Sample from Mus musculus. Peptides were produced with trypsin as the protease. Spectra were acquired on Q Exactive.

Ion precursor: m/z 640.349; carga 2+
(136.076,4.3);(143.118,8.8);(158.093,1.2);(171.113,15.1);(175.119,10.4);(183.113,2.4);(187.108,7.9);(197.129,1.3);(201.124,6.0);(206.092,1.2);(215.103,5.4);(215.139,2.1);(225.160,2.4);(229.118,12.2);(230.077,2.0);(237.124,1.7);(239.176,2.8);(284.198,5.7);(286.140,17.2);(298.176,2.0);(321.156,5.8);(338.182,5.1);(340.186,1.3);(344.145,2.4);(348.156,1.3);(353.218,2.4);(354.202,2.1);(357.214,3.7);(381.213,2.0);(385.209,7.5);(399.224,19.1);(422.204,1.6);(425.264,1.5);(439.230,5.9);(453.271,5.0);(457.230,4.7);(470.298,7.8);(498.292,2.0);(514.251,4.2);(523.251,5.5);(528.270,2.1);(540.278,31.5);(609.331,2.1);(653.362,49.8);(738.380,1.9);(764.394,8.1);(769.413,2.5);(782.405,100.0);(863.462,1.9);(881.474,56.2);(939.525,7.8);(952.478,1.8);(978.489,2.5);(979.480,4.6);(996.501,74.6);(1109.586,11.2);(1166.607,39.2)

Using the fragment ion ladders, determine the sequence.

Precursor (2+) at m/z 640.349: neutral mass 1278.683 Da.

y ladder, starting at 19.018 for water plus a proton, read from the C-terminus:
y1 175.119: +156.101 = R
y2 338.182: +163.063 = Y
y3 439.230: +101.048 = T
y4 540.278: +101.048 = T
y5 653.362: +113.084 = L/I
y6 782.405: +129.043 = E
y7 881.474: +99.069 = V
y8 996.501: +115.027 = D
y9 1109.586: +113.085 = L/I
y10 1166.607: +57.021 = G
The gap from the last y ion to the whole peptide (MH+) is 113.08, which corresponds to L/I

The b series is read from the N-terminus and starts from a proton (1.007):
b2 171.113: +170.106 = a gap that could be A + V, or G + L/I
b3 284.198: +113.085 = L/I
b4 399.224: +115.026 = D
b5 498.292: +99.068 = V

Matched peptide: LGLDVEITTYR. Calculated mass: 1278.682 Da. These steps cannot tell L from I.

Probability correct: 99%
Annotated peaks:
782.405 → y6
996.501 → y8
881.474 → y7
653.362 → y5
1166.607 → y10
540.278 → y4
399.224 → b4
286.140 → GLD internal
171.113 → b2
229.118 → LD internal
1109.586 → y9
175.119 → y1
143.118 → a2
764.394 → y6-H2O
187.108 → DV-CO internal
470.298 → a5
385.209 → GLDV internal
201.124 → LD-CO internal
439.230 → y3
321.156 → y2-NH3
284.198 → b3
523.251 → y4-NH3
215.103 → DV internal
338.182 → y2
457.230 → LDVE internal
979.480 → y8-NH3
136.076 → immonium Y
978.489 → y8-H2O
344.145 → DVE internal
609.331 → b6-H2O
215.139 → IT internal
498.292 → b5
381.213 → b4-H2O
863.462 → y7-H2O
422.204 → y3-NH3
197.129 → IT-H2O internal
158.093 → y1-NH3